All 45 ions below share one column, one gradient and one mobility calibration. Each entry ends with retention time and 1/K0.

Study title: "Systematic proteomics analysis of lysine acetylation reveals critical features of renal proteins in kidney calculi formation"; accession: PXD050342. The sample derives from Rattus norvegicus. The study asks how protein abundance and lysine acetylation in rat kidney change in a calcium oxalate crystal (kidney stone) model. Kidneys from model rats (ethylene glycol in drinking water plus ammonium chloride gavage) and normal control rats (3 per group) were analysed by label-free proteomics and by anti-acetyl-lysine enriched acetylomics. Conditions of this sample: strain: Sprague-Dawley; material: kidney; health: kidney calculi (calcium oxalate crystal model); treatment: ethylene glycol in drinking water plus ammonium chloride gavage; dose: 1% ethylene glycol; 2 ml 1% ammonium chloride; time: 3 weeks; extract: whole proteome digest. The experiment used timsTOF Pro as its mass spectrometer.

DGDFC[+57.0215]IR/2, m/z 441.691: 29.9 min, 1/K0 0.794
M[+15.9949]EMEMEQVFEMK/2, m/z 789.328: 62.2 min, 1/K0 1.067
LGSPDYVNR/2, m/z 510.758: 17.1 min, 1/K0 0.847
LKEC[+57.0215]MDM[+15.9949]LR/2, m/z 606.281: 16.4 min, 1/K0 0.952
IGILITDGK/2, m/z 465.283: 45.1 min, 1/K0 0.822
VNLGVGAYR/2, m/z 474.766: 30.7 min, 1/K0 0.845
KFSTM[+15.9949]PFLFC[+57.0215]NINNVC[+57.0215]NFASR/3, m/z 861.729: 74.2 min, 1/K0 0.990
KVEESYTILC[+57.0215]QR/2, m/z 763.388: 30.2 min, 1/K0 1.043
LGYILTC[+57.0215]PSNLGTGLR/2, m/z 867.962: 67.3 min, 1/K0 1.139
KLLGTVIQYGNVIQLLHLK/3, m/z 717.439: 79.2 min, 1/K0 1.037
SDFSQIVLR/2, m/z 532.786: 50.6 min, 1/K0 0.881
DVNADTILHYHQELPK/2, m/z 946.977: 47.5 min, 1/K0 1.160
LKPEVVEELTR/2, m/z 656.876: 38.5 min, 1/K0 0.984
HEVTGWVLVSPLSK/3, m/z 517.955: 63.1 min, 1/K0 0.854
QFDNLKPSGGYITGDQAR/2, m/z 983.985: 35.4 min, 1/K0 1.184
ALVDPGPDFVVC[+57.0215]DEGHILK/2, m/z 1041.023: 65.0 min, 1/K0 1.228
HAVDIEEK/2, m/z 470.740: 8.3 min, 1/K0 0.894
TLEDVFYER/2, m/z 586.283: 49.7 min, 1/K0 0.925
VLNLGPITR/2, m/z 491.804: 47.0 min, 1/K0 0.860
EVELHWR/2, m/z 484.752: 29.4 min, 1/K0 0.867
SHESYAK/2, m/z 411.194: 4.5 min, 1/K0 0.792
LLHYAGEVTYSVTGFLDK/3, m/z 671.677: 69.0 min, 1/K0 0.906
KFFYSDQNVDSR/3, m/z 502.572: 24.5 min, 1/K0 0.826
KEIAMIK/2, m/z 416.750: 13.2 min, 1/K0 0.792
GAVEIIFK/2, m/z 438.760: 50.1 min, 1/K0 0.794
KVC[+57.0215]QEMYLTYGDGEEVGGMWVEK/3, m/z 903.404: 62.5 min, 1/K0 1.141
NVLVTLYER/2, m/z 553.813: 50.7 min, 1/K0 0.902
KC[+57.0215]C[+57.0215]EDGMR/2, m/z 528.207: 6.4 min, 1/K0 0.884
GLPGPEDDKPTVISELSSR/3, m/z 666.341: 51.0 min, 1/K0 0.893
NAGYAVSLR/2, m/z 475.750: 25.6 min, 1/K0 0.845
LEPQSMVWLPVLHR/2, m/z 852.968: 77.3 min, 1/K0 1.145
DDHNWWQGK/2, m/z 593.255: 28.7 min, 1/K0 0.912
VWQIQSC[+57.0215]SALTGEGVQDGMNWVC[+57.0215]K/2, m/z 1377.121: 75.1 min, 1/K0 1.360
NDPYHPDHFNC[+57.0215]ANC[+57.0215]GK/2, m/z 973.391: 12.3 min, 1/K0 1.130
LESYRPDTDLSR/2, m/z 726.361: 21.8 min, 1/K0 1.020
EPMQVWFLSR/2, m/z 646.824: 74.4 min, 1/K0 0.955
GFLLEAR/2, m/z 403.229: 41.9 min, 1/K0 0.797
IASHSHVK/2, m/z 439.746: 3.8 min, 1/K0 0.817
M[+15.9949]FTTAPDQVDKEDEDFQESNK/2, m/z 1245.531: 30.4 min, 1/K0 1.296
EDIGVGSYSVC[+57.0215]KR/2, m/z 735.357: 25.4 min, 1/K0 1.046
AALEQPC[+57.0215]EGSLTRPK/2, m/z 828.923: 21.2 min, 1/K0 1.136
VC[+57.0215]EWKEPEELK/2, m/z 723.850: 27.7 min, 1/K0 1.055
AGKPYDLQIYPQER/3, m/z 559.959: 38.2 min, 1/K0 0.861
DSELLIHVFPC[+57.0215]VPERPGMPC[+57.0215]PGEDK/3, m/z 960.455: 72.5 min, 1/K0 1.071
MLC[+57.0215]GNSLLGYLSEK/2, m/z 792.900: 78.6 min, 1/K0 1.087